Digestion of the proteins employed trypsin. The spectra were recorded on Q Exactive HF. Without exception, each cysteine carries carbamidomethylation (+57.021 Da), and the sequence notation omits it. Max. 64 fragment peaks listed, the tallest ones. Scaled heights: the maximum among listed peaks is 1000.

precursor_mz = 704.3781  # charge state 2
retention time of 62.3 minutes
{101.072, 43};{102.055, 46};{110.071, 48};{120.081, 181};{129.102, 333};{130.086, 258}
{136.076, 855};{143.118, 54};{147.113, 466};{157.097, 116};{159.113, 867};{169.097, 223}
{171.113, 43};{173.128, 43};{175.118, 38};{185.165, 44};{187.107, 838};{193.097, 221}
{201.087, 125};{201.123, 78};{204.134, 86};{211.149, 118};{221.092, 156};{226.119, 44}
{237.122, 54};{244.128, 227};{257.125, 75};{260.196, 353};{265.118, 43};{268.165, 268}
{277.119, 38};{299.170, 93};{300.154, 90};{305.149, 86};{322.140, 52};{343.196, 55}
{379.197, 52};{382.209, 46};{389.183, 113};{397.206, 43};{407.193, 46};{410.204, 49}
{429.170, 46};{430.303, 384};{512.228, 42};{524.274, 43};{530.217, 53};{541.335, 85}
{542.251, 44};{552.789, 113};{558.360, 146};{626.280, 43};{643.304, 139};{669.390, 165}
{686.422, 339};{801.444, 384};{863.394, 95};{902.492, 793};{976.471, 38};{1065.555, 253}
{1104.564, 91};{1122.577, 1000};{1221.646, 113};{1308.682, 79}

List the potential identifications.
1. VSVGYTDQQGIIK | near certain, 99%

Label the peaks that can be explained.
147.11 → y1+
260.20 → y2+
430.30 → y4+
558.36 → y5+
686.42 → y6+
801.44 → y7+
902.49 → y8+
1065.56 → y9+
1122.58 → y10+
1221.65 → y11+
1308.68 → y12+
187.11 → b2+
343.20 → b4+
129.10 → y1-H2O+
130.09 → y1-NH3+
541.34 → y5-NH3+
669.39 → y6-NH3+
524.27 → y9-H2O++
1104.56 → y10-H2O+
552.79 → y10-H2O++
169.10 → b2-H2O+
268.17 → b3-H2O+
159.11 → a2+
143.12 → internal GI-CO
157.10 → internal VG
171.11 → internal GI
193.10 → internal GY-CO
221.09 → internal GY
226.12 → internal SVG-H2O
237.12 → internal YT-CO
244.13 → internal SVG
257.13 → internal QQ
265.12 → internal YT
299.17 → internal QGI
322.14 → internal GYT
407.19 → internal SVGY
429.17 → internal DQQG
101.07 → Q immonium
136.08 → Y immonium

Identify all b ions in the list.
b2 and b4.

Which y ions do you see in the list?
y1, y2, y4, y5, y6, y7, y8, y9, y10, y11 and y12.